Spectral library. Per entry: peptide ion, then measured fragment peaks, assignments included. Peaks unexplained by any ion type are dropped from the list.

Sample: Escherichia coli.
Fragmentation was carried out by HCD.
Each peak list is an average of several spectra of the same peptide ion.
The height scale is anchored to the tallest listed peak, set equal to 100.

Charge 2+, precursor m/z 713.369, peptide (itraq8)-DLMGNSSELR
158.094 20 y1-NH3
175.121 78 y1
271.178 13 y2-NH3
288.205 58 y2
305.211 14 cleaved tag
420.240 100 b1
533.326 24 b2
762.380 26 y7
835.430 8 b5
893.423 22 y8
1006.509 49 y9
1121.532 73 b8-NH3
Probability correct: 0.99